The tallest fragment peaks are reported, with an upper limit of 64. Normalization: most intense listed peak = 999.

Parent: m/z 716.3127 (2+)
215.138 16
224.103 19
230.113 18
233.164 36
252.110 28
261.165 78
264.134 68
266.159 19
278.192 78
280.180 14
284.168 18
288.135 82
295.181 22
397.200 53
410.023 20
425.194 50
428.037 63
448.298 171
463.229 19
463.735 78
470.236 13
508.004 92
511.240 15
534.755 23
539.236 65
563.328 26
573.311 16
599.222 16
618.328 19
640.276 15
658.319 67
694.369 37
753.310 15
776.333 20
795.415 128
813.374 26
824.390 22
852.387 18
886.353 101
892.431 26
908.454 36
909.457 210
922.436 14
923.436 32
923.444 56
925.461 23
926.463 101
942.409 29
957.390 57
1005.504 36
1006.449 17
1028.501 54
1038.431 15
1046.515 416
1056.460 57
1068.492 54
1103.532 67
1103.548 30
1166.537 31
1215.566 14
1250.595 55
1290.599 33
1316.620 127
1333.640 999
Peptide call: T(ph)FGHNTMDAVPR(+6) (99%)
Error: -0.1 ppm; Matched intensity: 42%; Backbone bonds with an ion: 9 of 11; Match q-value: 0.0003; From protein: Solute carrier family 12 member 2 (SLC12A2, P55011); Protein's organism: Homo sapiens; Residues the ladder does not order: A9-V10, P11-R12
Fragment ions: 252.110 is internal-HN | 261.165 is y(2)-NH3 | 278.192 is y(2) | 288.135 is b(3)-H3PO4 | 425.194 is b(4)-H3PO4 | 448.298 is y(4) | 539.236 is b(5)-H3PO4 | 563.328 is y(5) | 640.276 is b(6)-H3PO4 | 694.369 is y(6) | 795.415 is y(7) | 886.353 is b(8)-H3PO4 | 892.431 is y(8)-NH3 | 909.457 is y(8) | 957.390 is b(9)-H3PO4 | 1028.501 is y(9)-H2O | 1046.515 is y(9) | 1056.460 is b(10)-H3PO4 | 1103.532 is y(10) | 1250.595 is y(11)

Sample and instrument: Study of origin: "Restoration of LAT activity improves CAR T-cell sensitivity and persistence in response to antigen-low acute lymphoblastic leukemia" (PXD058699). Sample from Homo sapiens. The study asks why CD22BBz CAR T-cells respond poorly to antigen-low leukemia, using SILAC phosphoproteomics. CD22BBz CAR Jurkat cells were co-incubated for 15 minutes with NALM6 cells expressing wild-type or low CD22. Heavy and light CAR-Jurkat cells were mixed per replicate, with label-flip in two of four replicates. For digestion, trypsin was used. Mass spectrometer used: Q Exactive HF-X. Peaks come from MaxQuant's processed lists, in which most multiply charged fragments are given as 1+.